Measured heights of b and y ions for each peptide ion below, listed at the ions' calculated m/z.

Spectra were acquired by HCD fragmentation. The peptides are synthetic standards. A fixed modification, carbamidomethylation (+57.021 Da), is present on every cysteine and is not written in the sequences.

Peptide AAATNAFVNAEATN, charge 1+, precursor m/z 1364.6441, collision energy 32
133.061 12 y1+
143.081 7 b2+
214.119 29 b3+
234.108 19 y2+
315.166 12 b4+
429.209 66 b5+
500.246 100 b6+
647.315 58 b7+
746.383 29 b8+
860.426 16 b9+
931.463 21 b10+

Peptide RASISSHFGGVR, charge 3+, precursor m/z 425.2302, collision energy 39
158.092 17 b3++
175.119 51 y1+
228.146 4 b2+
274.187 2 y2+
315.178 22 b3+
331.209 7 y3+
336.682 9 y6++
370.196 6 b7++
380.198 1 y7++
388.230 83 y4+
423.714 1 y8++
428.262 15 b4+
443.730 1 b8++
472.241 3 b9++
480.257 3 y9++
500.752 2 b10++
515.294 19 b5+
535.299 100 y5+
550.286 1 b11++
602.326 55 b6+
672.358 7 y6+
739.385 5 b7+
759.390 3 y7+
846.422 4 y8+

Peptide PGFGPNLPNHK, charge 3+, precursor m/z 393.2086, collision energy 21
147.113 3 y1+
155.081 4 b2+
248.137 21 y4++
284.172 7 y2+
302.150 2 b3+
304.679 4 y5++
359.171 18 b4+
398.215 4 y3+
410.227 5 y7++
438.738 9 y8++
456.224 6 b5+
495.267 100 y4+
512.272 9 y9++
516.257 1 b10++
540.783 21 y10++
570.267 65 b6+
608.352 6 y5+
683.351 6 b7+
722.394 2 y6+
876.469 1 y8+

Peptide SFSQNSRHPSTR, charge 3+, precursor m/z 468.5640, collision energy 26
175.119 2 y1+
230.629 9 y4++
235.108 8 b2+
363.199 1 y3+
420.725 4 y7++
460.251 8 y4+
472.720 1 b8++
477.747 5 y8++
541.776 9 y9++
585.292 100 y10++
597.310 1 y5+
658.826 8 y11++
807.374 1 b7+
944.433 2 b8+

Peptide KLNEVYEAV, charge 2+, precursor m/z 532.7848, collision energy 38
118.086 100 y1+
189.123 56 y2+
242.186 4 b2+
243.140 2 b4++
356.229 6 b3+
485.272 24 b4+
584.340 55 b5+
747.404 37 b6+
876.446 24 b7+
947.483 5 b8+

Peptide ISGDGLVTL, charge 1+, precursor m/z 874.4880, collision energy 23
201.123 2 b2+
233.150 2 y2+
332.218 2 y3+
373.172 5 b4+
430.193 21 b5+
502.324 3 y5+
543.277 43 b6+
642.346 100 b7+
674.372 12 y7+
743.393 27 b8+
761.404 6 y8+

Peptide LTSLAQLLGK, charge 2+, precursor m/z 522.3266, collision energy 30
147.113 7 y1+
204.134 19 y2+
215.139 40 b2+
302.171 5 b3+
317.218 10 y3+
371.745 4 y7++
430.302 7 y4+
465.785 3 y9++
558.361 10 y5+
629.398 42 y6+
742.482 17 y7+
829.514 100 y8+
930.562 28 y9+

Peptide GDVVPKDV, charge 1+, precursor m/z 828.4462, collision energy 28
272.124 18 b3+
361.208 4 y3+
371.193 4 b4+
458.261 100 y4+
468.245 2 b5+
557.329 5 y5+
656.398 4 y6+
711.367 6 b7+

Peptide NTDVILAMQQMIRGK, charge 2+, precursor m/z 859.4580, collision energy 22
147.113 25 y1+
204.134 16 y2+
331.125 37 b3+
360.235 54 y3+
430.193 68 b4+
473.319 24 y4+
543.277 49 b5+
656.361 20 b6+
694.399 47 y12++
727.398 38 b7+
732.419 23 y6+
751.913 19 y13++
802.437 48 y14++
991.518 71 y8+
1062.555 80 y9+
1175.639 100 y10+
1288.723 55 y11+

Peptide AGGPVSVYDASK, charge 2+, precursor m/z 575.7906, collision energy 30
129.066 6 b2+
147.113 18 y1+
186.087 6 b3+
234.145 7 y2+
283.140 8 b4+
305.182 9 y3+
382.208 13 b5+
420.209 10 y4+
469.241 4 b6+
483.251 47 y9++
511.761 12 y10++
540.272 4 y11++
583.272 28 y5+
682.341 27 y6+
769.373 100 y7+
868.441 20 y8+
965.494 10 y9+
1022.515 4 y10+
1079.537 5 y11+

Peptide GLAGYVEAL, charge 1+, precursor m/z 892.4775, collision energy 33
132.102 23 y1+
171.113 22 b2+
203.139 28 y2+
242.150 37 b3+
299.171 69 b4+
332.182 12 y3+
462.235 100 b5+
561.303 37 b6+
690.346 22 b7+
761.383 18 b8+

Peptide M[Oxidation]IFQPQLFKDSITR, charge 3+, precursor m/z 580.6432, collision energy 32
175.119 5 y1+
261.127 12 b2+
276.167 3 y2+
360.206 3 y6++
408.195 9 b3+
433.740 4 y7++
476.283 15 y4+
490.282 2 y8++
536.254 1 b4+
554.311 4 y9++
591.310 18 y5+
602.838 100 y10++
666.867 3 y11++
719.405 14 y6+
740.401 22 y12++
796.943 4 y13++
866.473 19 y7+
979.557 13 y8+
1107.616 5 y9+
1204.668 29 y10+